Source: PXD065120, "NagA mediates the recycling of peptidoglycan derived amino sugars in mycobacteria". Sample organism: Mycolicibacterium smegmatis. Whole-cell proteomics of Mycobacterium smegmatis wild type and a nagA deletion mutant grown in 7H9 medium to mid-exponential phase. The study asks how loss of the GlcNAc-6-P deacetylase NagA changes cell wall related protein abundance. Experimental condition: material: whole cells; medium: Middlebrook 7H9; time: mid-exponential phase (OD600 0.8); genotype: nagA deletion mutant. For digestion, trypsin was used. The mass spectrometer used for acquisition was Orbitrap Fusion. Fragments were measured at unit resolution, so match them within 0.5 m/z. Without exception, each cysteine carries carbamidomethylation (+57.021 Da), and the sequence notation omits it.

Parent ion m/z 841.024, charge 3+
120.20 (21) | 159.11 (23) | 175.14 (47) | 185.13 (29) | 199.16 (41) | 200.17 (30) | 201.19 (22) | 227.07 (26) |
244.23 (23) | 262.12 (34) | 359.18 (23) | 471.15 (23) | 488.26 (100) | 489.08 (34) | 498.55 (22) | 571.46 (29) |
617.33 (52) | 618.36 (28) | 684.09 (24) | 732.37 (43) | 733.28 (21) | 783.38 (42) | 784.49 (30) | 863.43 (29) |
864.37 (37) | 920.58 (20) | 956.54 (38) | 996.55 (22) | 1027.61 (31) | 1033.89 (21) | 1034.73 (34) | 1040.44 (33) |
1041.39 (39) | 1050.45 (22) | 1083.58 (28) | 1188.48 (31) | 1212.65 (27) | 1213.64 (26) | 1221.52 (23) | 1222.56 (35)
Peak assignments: y_4 488.26; y_5 617.33; y_1 175.14; y_6 732.37; b_7 783.38; b_2-H2O 199.16; y_2 262.12; y_4 13C 489.08; b_9 1040.44; y_7 863.43; y_5 13C 618.36; y_2-H2O 244.23; y_4-NH3 471.15; immonium W 159.11; y_11 1221.52; y_6 13C 733.28; immonium F 120.20
Proposed sequence: DTSDQHVWAFLGDGEMDEPESR 0.90
Formula: C106H153N29O41S
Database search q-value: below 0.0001
Organism: Mycolicibacterium smegmatis
Neutral mass: 2520.050 Da